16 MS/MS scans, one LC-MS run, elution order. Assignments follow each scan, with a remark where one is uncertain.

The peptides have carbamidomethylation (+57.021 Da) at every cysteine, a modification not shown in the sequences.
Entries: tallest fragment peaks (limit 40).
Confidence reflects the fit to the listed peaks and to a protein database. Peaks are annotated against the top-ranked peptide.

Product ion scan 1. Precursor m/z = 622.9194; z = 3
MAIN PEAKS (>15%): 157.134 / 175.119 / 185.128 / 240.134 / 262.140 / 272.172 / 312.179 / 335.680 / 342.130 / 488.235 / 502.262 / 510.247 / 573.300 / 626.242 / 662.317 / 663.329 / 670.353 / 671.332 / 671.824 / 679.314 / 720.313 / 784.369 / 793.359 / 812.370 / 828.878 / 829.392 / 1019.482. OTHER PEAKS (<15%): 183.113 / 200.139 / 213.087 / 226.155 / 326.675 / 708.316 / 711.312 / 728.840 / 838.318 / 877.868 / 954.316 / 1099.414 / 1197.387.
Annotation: 175.12 is y1; 272.17 is y2; 326.68 is y6-18(2+); 335.68 is y6(2+); 342.13 is b3-17; 502.26 is y4; 573.30 is y5; 670.35 is y6; 954.32 is b8; 1099.41 is b10-98; 1197.39 is b10
Hits:
  DKDSS(ph)EPDENPATEPR | 65%
  DKDS(ph)SEPDENPATEPR | 20%
The site of the modification is ambiguous.
Neutral mass: 1865.736 Da

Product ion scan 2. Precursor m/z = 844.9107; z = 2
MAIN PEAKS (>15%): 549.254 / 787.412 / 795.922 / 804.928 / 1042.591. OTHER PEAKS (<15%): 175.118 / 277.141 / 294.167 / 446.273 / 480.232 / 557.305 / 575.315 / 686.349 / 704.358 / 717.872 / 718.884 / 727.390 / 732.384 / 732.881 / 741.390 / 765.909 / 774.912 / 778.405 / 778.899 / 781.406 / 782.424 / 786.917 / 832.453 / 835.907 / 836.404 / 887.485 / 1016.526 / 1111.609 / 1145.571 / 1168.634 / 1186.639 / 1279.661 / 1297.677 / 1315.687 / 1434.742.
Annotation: 175.12 is y1; 277.14 is b2-17; 294.17 is b2; 446.27 is y4; 480.23 is b4; 549.25 is b5-98; 557.31 is y5-18; 575.32 is y5; 686.35 is y6-18; 704.36 is y6; 727.39 is y13-98(2+); 795.92 is precursor-98(2+); 832.45 is y7; 835.91 is precursor-18(2+); 836.40 is precursor-17(2+); 887.49 is b8-98; 1016.53 is b9-98; 1042.59 is y9; 1111.61 is y10-98; 1145.57 is b10-98; 1168.63 is y11-98; 1297.68 is y12-98
Hits:
  HREGS(ph)PLKEESLAR | 99%
Monoisotopic mass: 1687.8043 Da; Error: +1.5 ppm; Neutral mass: 1687.807 Da

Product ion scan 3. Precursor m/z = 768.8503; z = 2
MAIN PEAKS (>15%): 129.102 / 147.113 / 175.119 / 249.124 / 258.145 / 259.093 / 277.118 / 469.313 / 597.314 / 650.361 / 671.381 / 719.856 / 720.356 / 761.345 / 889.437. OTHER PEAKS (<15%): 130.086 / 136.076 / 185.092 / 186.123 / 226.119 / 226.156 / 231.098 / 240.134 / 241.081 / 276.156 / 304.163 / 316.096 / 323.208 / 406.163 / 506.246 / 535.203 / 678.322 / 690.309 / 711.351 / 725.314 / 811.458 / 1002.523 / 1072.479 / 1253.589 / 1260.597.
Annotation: 129.10 is y1-18; 130.09 is y1-17; 136.08 is immonium Y; 147.11 is y1; 186.12 is b2; 258.15 is y2-18; 276.16 is y2; 506.25 is y4; 678.32 is y6; 719.86 is precursor-98(2+); 1253.59 is y11-98
Hits:
  KGSIT(ph)EYTATEEK | 45%
  KGS(ph)ITEYTATEEK | 40%
The site of the modification is ambiguous.
Neutral mass: 1535.686 Da
Probable co-eluting peptide: FEEEIKAEQEER [z=2] - 175.12 is y1; 277.12 is b2; 304.16 is y2; 406.16 is b3; 535.20 is b4; 690.31 is y5; 761.35 is y6; 889.44 is y7; 1002.52 is y8

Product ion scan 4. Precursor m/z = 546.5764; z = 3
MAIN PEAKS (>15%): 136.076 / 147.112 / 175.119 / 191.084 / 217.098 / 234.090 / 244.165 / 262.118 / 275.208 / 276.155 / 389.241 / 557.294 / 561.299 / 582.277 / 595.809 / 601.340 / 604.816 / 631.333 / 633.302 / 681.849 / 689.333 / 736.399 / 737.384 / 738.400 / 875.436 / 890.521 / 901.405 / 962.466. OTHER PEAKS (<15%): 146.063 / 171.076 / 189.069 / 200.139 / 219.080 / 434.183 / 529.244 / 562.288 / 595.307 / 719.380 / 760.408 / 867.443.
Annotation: 175.12 is y1; 561.30 is y10-17(2+); 601.34 is y5; 604.82 is y11-17(2+); 738.40 is y6; 867.44 is y7
Hits:
  CT(ph)ASSLAEHQANLR | 35%
  CTAS(ph)SLAEHQANLR | 30%
  CTASS(ph)LAEHQANLR | 20%
The site of the modification is ambiguous.
Neutral mass: 1636.707 Da

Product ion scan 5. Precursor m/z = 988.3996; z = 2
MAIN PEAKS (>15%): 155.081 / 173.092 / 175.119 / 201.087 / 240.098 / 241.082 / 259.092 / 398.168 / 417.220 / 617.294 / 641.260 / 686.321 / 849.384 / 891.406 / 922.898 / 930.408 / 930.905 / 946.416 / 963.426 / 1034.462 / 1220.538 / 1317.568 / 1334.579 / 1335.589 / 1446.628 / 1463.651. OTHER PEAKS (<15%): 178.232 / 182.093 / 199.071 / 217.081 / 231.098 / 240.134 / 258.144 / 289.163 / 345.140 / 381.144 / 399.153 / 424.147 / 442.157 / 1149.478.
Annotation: 173.09 is internal AE-28; 175.12 is y1; 182.09 is b2-18; 199.07 is internal SE-18; 201.09 is internal AE; 217.08 is internal SE; 289.16 is y2; 345.14 is internal SEQ; 398.17 is b4-18; 399.15 is b4-17; 417.22 is y3; 617.29 is y5; 641.26 is b6-17; 686.32 is y6-98; 849.38 is y7-98; 963.43 is y8-98; 1034.46 is y9-98; 1220.54 is y10-98; 1334.58 is y11-98; 1335.59 is y11-98 isotope
Hits:
  QASEQNWANYS(ph)AEQNR | 99%
Monoisotopic mass: 1974.7857 Da; Error: -0.6 ppm; Neutral mass: 1974.785 Da

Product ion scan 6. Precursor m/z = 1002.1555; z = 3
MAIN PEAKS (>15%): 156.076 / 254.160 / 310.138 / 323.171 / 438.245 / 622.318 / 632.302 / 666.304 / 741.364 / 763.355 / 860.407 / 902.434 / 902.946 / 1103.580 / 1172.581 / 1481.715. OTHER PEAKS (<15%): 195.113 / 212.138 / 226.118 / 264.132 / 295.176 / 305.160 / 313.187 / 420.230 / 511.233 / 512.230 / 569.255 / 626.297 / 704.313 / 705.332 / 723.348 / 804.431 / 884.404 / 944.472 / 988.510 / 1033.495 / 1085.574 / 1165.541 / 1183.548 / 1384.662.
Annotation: 156.08 is y1; 195.11 is internal PP; 226.12 is internal PQ; 254.16 is b2; 295.18 is internal PSK-18; 310.14 is internal PPD; 313.19 is internal PSK; 323.17 is internal PPQ; 438.25 is b4-98; 511.23 is internal PGPMQ; 512.23 is y4; 569.26 is y5; 622.32 is internal PTTPPQ; 632.30 is internal PPQPPD; 666.30 is y6; 704.31 is b6; 741.36 is y14(2+); 763.36 is y7; 804.43 is b8-98; 860.41 is y8; 884.40 is b8-18; 902.43 is y17(2+); 944.47 is y18-17(2+); 988.51 is y9; 1103.58 is b11-98; 1172.58 is y11; 1183.55 is b11-18; 1384.66 is y13; 1481.72 is y14
Hits:
  RPTT(ph)PAPTPTTPPQPPDPSKPPPGPMQH | 80%
  RPT(ph)TPAPTPTTPPQPPDPSKPPPGPMQH | 15%
The site of the modification is ambiguous.
Neutral mass: 3003.445 Da

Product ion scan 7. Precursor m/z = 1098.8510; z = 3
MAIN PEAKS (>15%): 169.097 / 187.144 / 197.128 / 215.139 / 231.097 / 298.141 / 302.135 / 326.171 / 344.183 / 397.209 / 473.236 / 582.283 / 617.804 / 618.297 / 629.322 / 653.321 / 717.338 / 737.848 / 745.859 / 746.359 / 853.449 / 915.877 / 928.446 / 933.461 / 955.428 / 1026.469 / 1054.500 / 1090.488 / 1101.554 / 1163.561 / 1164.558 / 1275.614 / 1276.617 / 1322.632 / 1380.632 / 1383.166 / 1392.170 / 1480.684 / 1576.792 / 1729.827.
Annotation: 582.28 is b9(2+); 617.80 is b10(2+); 653.32 is b11(2+); 745.86 is b13(2+); 746.36 is b13(2+) isotope; 853.45 is y8; 1163.56 is b9; 1164.56 is b9 isotope; 1322.63 is y13-98; 1480.68 is y15-98
Hits:
  RQQHEQLNEAAQGILTGPGDMS(ph)PSASQVHK | 85%
  RQQHEQLNEAAQGILT(ph)GPGDMSPSASQVHK | 5%
The site of the modification is ambiguous.
Monoisotopic mass: 3293.5249 Da; Error: +1.9 ppm; Neutral mass: 3293.531 Da

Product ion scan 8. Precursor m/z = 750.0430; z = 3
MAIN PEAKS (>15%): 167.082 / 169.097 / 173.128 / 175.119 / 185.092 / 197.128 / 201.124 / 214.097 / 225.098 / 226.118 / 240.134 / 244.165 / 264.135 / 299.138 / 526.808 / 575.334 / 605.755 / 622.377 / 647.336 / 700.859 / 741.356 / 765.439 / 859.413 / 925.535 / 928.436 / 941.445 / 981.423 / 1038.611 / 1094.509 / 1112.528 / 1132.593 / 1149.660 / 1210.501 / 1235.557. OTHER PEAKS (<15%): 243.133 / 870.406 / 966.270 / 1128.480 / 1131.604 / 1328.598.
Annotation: 244.17 is y2; 605.76 is y12(2+); 647.34 is y7; 859.41 is y9; 925.54 is b8; 928.44 is y10-98; 1038.61 is b9; 1112.53 is y12-98; 1210.50 is y12
Hits:
  KKPSLELELPSS(ph)PDSTGGTPK | 85%
  KKPSLELELPS(ph)SPDSTGGTPK | 5%
The site of the modification is ambiguous.
Monoisotopic mass: 2247.1036 Da; Error: +1.6 ppm; Neutral mass: 2247.107 Da

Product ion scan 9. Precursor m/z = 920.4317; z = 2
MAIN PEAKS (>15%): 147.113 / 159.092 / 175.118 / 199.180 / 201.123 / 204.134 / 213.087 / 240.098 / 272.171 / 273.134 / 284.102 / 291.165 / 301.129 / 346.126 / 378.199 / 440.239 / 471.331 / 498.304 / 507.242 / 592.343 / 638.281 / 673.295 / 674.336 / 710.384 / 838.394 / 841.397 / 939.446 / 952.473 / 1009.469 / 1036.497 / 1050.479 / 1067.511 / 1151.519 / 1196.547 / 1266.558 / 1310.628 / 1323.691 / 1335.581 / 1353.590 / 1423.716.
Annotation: 147.11 is y1; 159.09 is immonium W; 273.13 is a2; 284.10 is b2-17; 301.13 is b2; 346.13 is internal TED; 471.33 is y4; 952.47 is y9
Hits:
  NWTEDIEGGISS(ph)PVKK | 80%
  NWTEDIEGGIS(ph)SPVKK | 5%
The site of the modification is ambiguous.
Neutral mass: 1838.849 Da

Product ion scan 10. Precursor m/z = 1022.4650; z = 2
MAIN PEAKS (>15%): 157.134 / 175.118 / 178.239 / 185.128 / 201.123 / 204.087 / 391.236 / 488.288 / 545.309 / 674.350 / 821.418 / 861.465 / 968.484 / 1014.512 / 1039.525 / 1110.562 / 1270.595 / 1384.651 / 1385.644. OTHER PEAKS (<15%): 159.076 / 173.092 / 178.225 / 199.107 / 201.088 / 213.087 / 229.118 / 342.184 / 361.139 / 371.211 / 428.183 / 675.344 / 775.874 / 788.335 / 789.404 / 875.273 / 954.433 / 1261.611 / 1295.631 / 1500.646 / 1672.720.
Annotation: 157.13 is a2; 159.08 is internal TG; 173.09 is internal AT; 185.13 is b2; 342.18 is internal PPF; 391.24 is y3; 488.29 is y4; 545.31 is y5; 674.35 is y6; 821.42 is y7; 968.48 is y8; 1039.53 is y9; 1110.56 is y10; 1270.60 is y11
Hits:
  LATGSDDNCAAFFEGPPFK | 99%
Monoisotopic mass: 2042.9044 Da; Error: +5.4 ppm; Neutral mass: 2042.915 Da

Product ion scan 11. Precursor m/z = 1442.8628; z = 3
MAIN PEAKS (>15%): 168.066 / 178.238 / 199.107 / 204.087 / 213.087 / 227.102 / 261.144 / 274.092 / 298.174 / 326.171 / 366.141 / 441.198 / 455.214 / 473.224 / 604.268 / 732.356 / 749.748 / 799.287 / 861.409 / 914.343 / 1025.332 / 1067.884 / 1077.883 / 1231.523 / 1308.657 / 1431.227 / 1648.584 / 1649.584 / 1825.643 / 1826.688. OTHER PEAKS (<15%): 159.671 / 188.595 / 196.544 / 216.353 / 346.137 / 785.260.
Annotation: 261.14 is y2; 326.17 is internal DLP; 346.14 is b3-18; 441.20 is internal PEVD; 455.21 is y4-18; 473.22 is y4; 604.27 is y5; 732.36 is y6; 749.75 is b13(2+); 799.29 is b14(2+); 861.41 is y7; 1025.33 is b8; 1648.58 is b15-64; 1649.58 is b15-64 isotope; 1825.64 is b16
Hits:
  FSEM(ox)MDHMGGDEDVDLPEVDGADDDSQDS(ph)DDEKMPDLE | 20%
  FSEMMDHM(ox)GGDEDVDLPEVDGADDDS(ph)QDSDDEKMPDLE | 15%
  FSEMM(ox)DHMGGDEDVDLPEVDGADDDS(ph)QDSDDEKMPDLE | 10%
  FSEM(ox)MDHMGGDEDVDLPEVDGADDDS(ph)QDSDDEKMPDLE | 10%
The site of the modification is ambiguous.
Neutral mass: 4325.567 Da

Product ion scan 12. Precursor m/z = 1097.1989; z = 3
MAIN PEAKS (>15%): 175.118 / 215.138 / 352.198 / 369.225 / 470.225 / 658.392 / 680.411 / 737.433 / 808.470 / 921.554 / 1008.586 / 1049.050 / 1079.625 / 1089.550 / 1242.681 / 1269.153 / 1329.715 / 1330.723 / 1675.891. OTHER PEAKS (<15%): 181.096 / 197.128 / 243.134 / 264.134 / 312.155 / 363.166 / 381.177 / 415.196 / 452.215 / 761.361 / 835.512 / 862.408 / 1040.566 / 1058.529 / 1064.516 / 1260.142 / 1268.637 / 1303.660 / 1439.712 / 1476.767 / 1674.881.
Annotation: 175.12 is y1; 215.14 is a2; 243.13 is b2; 312.16 is b3-18; 352.20 is y3-17; 369.23 is y3; 470.23 is b5-18; 680.41 is y6; 737.43 is y7; 808.47 is y8; 921.55 is y9; 1008.59 is y10; 1079.63 is y11; 1242.68 is y12; 1260.14 is y24-17(2+); 1268.64 is y24(2+); 1329.72 is y13; 1330.72 is y13 isotope; 1476.77 is y14; 1674.88 is y16; 1675.89 is y16 isotope
Hits:
  ELSSAVS(ph)PPNLHSDTPTFSYASLAGPTIPPR | 70%
  ELSS(ph)AVSPPNLHSDTPTFSYASLAGPTIPPR | 10%
  ELS(ph)SAVSPPNLHSDTPTFSYASLAGPTIPPR | 5%
The site of the modification is ambiguous.
Neutral mass: 3288.575 Da

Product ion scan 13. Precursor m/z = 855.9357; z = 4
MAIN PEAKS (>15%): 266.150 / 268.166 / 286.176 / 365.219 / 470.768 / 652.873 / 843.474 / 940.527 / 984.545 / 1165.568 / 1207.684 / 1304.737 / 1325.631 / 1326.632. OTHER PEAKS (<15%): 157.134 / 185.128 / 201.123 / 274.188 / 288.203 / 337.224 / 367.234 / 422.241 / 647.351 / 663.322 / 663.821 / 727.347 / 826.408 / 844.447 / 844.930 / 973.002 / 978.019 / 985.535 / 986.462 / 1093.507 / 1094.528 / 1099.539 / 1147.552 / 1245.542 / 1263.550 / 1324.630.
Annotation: 201.12 is a2; 288.20 is y2; 826.41 is b8-98; 973.00 is y18(2+); 984.55 is y8; 1324.63 is b26(2+)
Hits:
  EVSSRPST(ph)PGLSVVSGISATSEDIPNKIEDLR | 20%
  EVS(ph)SRPSTPGLSVVSGISATSEDIPNKIEDLR | 10%
  EVSSRPS(ph)TPGLSVVSGISATSEDIPNKIEDLR | 10%
  EVSS(ph)RPSTPGLSVVSGISATSEDIPNKIEDLR | 10%
The site of the modification is ambiguous.
Neutral mass: 3419.714 Da

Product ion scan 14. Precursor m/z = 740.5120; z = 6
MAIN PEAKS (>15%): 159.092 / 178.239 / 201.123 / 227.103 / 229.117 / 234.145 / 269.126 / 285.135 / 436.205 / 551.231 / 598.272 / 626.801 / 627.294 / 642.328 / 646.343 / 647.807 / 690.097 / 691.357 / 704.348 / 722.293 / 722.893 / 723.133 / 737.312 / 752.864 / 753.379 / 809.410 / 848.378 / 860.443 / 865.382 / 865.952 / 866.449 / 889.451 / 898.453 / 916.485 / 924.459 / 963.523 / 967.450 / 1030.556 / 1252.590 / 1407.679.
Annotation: 159.09 is immonium W; 201.12 is internal DL-28; 227.10 is internal PE; 229.12 is internal DL; 234.15 is y2; 285.14 is b2; 436.21 is y4; 551.23 is y5; 598.27 is b10(2+); 627.29 is b5; 647.81 is b11(2+); 704.35 is b12(2+); 737.31 is y6; 752.86 is b13(2+); 809.41 is b14(2+); 865.38 is y7; 865.95 is b15(2+); 866.45 is b15(2+) isotope; 1407.68 is b12
Hits:
  FHLNDLACHSVLPLLLTSSHHNALLT(ph)PESDCQWDSDSK | 25%
  FHLNDLACHSVLPLLLTS(ph)SHHNALLTPESDCQWDSDSK | 20%
  FHLNDLACHSVLPLLLTSS(ph)HHNALLTPESDCQWDSDSK | 15%
  FHLNDLACHSVLPLLLT(ph)SSHHNALLTPESDCQWDSDSK | 15%
The site of the modification is ambiguous.
Neutral mass: 4437.028 Da

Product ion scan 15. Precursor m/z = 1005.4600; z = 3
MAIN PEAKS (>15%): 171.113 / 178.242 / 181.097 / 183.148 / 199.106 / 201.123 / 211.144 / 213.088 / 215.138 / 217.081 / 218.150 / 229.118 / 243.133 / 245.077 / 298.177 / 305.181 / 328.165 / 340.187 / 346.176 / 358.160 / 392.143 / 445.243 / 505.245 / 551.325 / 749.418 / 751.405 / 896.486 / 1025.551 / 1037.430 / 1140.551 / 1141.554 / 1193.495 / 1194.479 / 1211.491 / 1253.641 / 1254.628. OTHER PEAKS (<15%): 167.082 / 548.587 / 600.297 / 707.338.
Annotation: 201.12 is y2-17; 218.15 is y2; 298.18 is internal SPI; 305.18 is y3; 328.17 is internal FPT-18; 340.19 is internal PIE; 346.18 is internal FPT; 358.16 is internal IDE; 392.14 is internal DEF; 445.24 is internal PTFV; 551.33 is y5; 749.42 is y7; 896.49 is y8; 1037.43 is b9-98; 1140.55 is y10; 1141.55 is y10 isotope; 1211.49 is b11-98; 1253.64 is y11
Hits:
  MKES(ph)ETFSDSSPIEIIDEFPTFVSAK | 30%
  MKESETFS(ph)DSSPIEIIDEFPTFVSAK | 20%
  MKESET(ph)FSDSSPIEIIDEFPTFVSAK | 15%
  MKESETFSDSS(ph)PIEIIDEFPTFVSAK | 15%
The site of the modification is ambiguous.
Neutral mass: 3013.358 Da

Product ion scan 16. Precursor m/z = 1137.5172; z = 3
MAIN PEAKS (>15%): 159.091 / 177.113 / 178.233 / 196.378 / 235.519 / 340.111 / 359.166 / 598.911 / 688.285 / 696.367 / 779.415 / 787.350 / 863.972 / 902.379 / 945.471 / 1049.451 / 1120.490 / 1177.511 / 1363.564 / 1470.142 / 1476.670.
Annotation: 159.09 is immonium W; 359.17 is b3; 688.29 is b6; 696.37 is y7; 779.42 is y8-98; 787.35 is b7; 902.38 is b8; 1049.45 is b9; 1120.49 is b10; 1177.51 is b11; 1363.56 is b12; 1476.67 is b13
Hits:
  RSDAEEVDFAGWLCSTIGLNQPST(ph)PTHAASI | 60%
  RSDAEEVDFAGWLCSTIGLNQPS(ph)TPTHAASI | 15%
  RSDAEEVDFAGWLCS(ph)TIGLNQPSTPTHAASI | 10%
  RSDAEEVDFAGWLCST(ph)IGLNQPSTPTHAASI | 5%
The site of the modification is ambiguous.
Neutral mass: 3409.530 Da

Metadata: Origin (species): Mus musculus. The sample: strain: C57; material: sensorimotor cortex homogenate; treatment: alpha-synuclein preformed fibrils; time: 3 months post-injection; extract: phosphopeptide enrichment (PolyMAC). Digestion was done with trypsin. Fragmentation: HCD; instrument: Orbitrap Fusion Lumos.